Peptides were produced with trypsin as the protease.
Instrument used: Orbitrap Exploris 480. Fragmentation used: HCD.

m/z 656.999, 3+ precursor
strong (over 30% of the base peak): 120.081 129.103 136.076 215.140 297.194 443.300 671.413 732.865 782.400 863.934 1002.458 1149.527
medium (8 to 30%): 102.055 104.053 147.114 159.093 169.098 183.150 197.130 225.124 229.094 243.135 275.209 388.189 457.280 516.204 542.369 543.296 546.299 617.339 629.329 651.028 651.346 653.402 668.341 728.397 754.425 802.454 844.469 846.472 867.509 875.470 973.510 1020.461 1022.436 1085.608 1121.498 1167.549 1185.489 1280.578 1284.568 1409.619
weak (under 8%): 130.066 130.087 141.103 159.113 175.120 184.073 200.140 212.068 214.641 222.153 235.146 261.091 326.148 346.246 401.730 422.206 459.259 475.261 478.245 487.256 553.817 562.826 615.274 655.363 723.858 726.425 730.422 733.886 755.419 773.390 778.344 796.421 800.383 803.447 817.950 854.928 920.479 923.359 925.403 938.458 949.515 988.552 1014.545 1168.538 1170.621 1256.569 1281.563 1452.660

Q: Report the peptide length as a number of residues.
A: Peptide length = 16 residues.

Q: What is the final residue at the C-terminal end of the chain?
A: K = lysine.

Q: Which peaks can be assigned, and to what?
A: y1 +K (147.114); y2 +K (275.209); y3 +A (346.246); y4 +P (443.300); y4 2+ (222.153); y5 +V (542.369); y6 +E (671.413); y7 +M (802.454); y7 2+ (401.730); y8 +F (949.515); y8 2+ (475.261); y11 2+ +RDD (668.341); y12 2+ +E (732.865); y13 2+ +V (782.400); y14 2+ +Y (863.934); y15 2+ +L (920.479); b2 +EL (243.135); b8 (1020.461); b9 +F (1167.549); y1-H2O (129.103); y1-NH3 (130.087); y6-H2O (653.402); y12-H2O 2+ (723.858); y14-H2O 2+ (854.928); b2-H2O (225.124); b3-H2O (388.189); b4-H2O (487.256); b6-NH3 (773.390); b8-H2O (1002.458); b9-H2O (1149.527); b10-H2O (1280.578); b10-NH3 (1281.563); b11-H2O (1409.619); a1 (102.055); a2 (215.140); int. PA-CO (141.103); int. PA (169.098); int. VP (197.130); int. AK (200.140); int. ME (261.091); int. PAK (297.194); int. ERDD (516.204); Imm-M (104.053); Imm-F (120.081); Imm-Y (136.076)

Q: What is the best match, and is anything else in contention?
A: ELYVERDDFMEVPAKK (firm, 99%)
Apparently also in the isolation window: NNPIFVGDPGVGK [z=2] - b2 (229.094); b3 (326.148); y5 (457.280); y7 (629.329); y8 (728.397); y9 (875.470); y10 (988.552); y11 (1085.608)